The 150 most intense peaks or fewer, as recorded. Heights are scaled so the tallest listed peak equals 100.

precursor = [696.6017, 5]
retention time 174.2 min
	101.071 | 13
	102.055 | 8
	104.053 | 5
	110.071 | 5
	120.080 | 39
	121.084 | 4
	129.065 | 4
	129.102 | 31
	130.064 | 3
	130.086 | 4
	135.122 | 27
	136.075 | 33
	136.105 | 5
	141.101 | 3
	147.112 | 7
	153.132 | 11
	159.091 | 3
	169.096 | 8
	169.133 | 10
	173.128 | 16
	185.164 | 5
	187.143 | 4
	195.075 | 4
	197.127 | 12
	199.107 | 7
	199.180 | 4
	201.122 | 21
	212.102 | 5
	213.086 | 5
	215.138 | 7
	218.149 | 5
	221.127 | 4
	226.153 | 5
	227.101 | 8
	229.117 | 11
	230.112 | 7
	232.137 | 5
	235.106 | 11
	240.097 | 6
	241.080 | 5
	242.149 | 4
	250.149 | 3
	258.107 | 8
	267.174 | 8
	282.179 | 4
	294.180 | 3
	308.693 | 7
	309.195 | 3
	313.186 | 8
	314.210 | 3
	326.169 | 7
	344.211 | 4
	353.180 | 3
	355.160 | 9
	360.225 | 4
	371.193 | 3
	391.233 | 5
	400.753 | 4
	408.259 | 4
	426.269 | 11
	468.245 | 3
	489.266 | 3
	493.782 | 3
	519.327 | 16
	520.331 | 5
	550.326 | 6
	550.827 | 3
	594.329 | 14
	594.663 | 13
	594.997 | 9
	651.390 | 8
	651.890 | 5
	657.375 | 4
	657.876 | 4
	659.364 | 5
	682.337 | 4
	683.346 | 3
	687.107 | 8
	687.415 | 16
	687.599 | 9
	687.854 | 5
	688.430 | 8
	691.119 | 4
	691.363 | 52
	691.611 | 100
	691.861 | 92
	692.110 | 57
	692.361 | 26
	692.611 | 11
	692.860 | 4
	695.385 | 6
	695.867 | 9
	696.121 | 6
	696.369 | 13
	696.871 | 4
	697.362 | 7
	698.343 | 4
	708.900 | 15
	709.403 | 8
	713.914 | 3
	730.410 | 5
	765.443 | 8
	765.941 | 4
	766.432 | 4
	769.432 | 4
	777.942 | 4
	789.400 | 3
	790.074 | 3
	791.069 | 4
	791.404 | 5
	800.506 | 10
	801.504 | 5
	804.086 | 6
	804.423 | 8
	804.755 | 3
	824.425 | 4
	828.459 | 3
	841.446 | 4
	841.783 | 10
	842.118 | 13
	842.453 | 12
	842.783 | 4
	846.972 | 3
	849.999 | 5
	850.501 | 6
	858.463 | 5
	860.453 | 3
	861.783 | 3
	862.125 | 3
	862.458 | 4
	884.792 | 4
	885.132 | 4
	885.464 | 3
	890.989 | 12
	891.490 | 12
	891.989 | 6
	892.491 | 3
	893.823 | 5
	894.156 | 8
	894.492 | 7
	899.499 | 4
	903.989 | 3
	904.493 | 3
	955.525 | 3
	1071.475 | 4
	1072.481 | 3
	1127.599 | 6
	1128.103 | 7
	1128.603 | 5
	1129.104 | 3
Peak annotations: 147.11 (y1), 218.15 (y2), 360.23 (y4), 489.27 (y5), 659.36 (y7), 730.41 (y8), 858.46 (y9), 493.78 (y10 2+), 550.33 (y11 2+), 657.38 (y13 2+), 713.91 (y14 2+), 777.94 (y15 2+), 890.99 (y17 2+), 594.33 (y17 3+), 1127.60 (y22 2+), 893.82 (y26 3+), 226.15 (b2), 519.33 (b5), 308.69 (b6 2+), 687.42 (b7), 344.21 (b7 2+), 800.51 (b8), 400.75 (b8 2+), 850.00 (b17 2+), 129.10 (y1-H2O), 130.09 (y1-NH3), 201.12 (y2-NH3), 769.43 (y15-NH3 2+), 242.15 (internal AGL), 282.18 (internal PAL), 294.18 (internal PPV), 313.19 (internal PSK), 353.18 (internal EQL-H2O), 355.16 (internal PEQ), 371.19 (internal EQL), 391.23 (internal PPPV), 426.27 (internal LPSK), 468.25 (internal PEQL), 682.34 (internal PEQLVD), 101.07 (Q immonium), 102.06 (E immonium), 120.08 (F immonium), 121.08 (F immonium M+1), 309.20 (b6 2+ M+1), 520.33 (b5 M+1), 550.83 (y11 2+ M+1), 594.66 (y17 3+ M+1), 595.00 (y17 3+ M+2), 657.88 (y13 2+ M+1), 683.35 (internal PEQLVD M+1), 801.50 (b8 M+1), 850.50 (b17 2+ M+1), 891.49 (y17 2+ M+1), 891.99 (y17 2+ M+2), 892.49 (y17 2+ M+3), 894.16 (y26 3+ M+1), 894.49 (y26 3+ M+2), 1128.10 (y22 2+ M+1), 1128.60 (y22 2+ M+2), 1129.10 (y22 2+ M+3)
Matches:
* KPPPVPALPSKLPTFGAPEQLVDLKQAGLEAAAK: 99%
Modified residues: none
Formula: C161H264N40O45
Mass error: +3.5 ppm
Matched intensity: 33%
Protein: E3 ubiquitin/ISG15 ligase TRIM25 (TRIM25, Q14258)
Protein positions: 392-425
Protein's organism: Homo sapiens
Observed mass: 3477.972 Da
Residues the ladder does not order: K1-P2, P3-V5, P9-L12, P13-A17, P18-E19, V22-D23, G28-L29

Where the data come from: The sample under study is from Homo sapiens. The protease here was trypsin. Fragmentation type: HCD.